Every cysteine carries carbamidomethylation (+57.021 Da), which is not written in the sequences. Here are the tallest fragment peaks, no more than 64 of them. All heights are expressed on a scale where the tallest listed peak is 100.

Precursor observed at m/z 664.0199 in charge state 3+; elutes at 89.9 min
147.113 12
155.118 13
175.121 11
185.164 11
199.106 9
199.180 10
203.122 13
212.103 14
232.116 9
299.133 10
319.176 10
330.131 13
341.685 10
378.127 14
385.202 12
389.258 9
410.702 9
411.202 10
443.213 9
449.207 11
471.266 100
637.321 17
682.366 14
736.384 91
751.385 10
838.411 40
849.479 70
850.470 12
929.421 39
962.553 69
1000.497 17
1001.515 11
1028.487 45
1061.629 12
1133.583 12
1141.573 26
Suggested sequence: RSLNPNSCVLIVDDFLK
Probability correct: 0.99
Molecular formula: C87H144N24O27S
Calculated mass: 1989.0353 Da
Explained intensity: 75%
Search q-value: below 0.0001
Organism: Streptococcus mutans
Observed mass: 1989.038 Da
Peak identities:
147.113 y1
637.321 y5
736.384 y6
849.479 y7
962.553 y8
1061.629 y9
471.266 b4
682.366 b6
341.685 b6^2+
385.202 b7^2+
929.421 b8
1028.487 b9
1141.573 b10
751.385 b7-H2O
1000.497 a9
212.103 internal-NP
299.133 internal-PNS
330.131 internal-VDD
378.127 internal-DDF
443.213 internal-IVDD

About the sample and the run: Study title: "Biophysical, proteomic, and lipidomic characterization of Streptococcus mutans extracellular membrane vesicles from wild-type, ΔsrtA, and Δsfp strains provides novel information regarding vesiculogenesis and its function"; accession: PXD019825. The sample was obtained from Streptococcus mutans serotype C. Enzymatic digestion was performed using trypsin. Spectra were acquired on Q Exactive HF.